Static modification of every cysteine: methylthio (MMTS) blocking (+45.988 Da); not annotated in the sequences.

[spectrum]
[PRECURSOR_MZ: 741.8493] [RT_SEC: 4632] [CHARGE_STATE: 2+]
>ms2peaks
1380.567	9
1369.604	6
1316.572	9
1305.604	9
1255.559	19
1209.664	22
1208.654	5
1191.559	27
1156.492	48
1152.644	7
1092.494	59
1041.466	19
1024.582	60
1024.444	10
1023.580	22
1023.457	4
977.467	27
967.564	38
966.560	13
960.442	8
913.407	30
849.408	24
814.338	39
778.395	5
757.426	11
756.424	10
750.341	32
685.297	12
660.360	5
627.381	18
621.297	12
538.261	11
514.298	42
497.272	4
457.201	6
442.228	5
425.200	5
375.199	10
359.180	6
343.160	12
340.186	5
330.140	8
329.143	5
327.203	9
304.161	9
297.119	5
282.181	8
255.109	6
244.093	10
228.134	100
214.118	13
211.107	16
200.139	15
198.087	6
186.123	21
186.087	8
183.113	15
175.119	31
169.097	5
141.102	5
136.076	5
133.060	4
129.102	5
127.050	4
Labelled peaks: 175.119 [y1 +R], 304.161 [y2 +E], 375.199 [y3 +A], 538.261 [y4 +Y], 685.297 [y5 +M[Oxidation]], 814.338 [y6 +E], 913.407 [y7 +V], 1041.466 [y8 +Q], 1156.492 [y9 +D], 1255.559 [y10 +V], 1369.604 [y11 +N], 228.134 [b2 +IN], 327.203 [b3 +V], 442.228 [b4 +D], 621.297 [y5-CH4SO], 750.341 [y6-CH4SO], 849.408 [y7-CH4SO], 977.467 [y8-CH4SO], 1023.457 [y8-H2O], 1024.444 [y8-NH3], 1092.494 [y9-CH4SO], 1191.559 [y10-CH4SO], 1305.604 [y11-CH4SO], 211.107 [b2-NH3], 425.200 [b4-NH3], 200.139 [a2], 329.143 [int NVD], 343.160 [int VDQ], 457.201 [int NVDQ], 136.076 [Y immonium]
Peptide: INVDQVEM[Oxidation]YAER
Certainty: 99%
Formula: C62H99N17O23S; Theoretical neutral mass: 1481.6820 Da; Mass error: +1.4 ppm; Bonds covered: 11 of 11; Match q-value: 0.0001; From protein: Uncharacterized protein (AXG93_399s1250, A0A176WL04); Protein positions: 1995-2006

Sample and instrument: The sample was prepared from Marchantia polymorpha. Enzyme: trypsin. Recorded with HCD fragmentation (instrument: Orbitrap Exploris 480).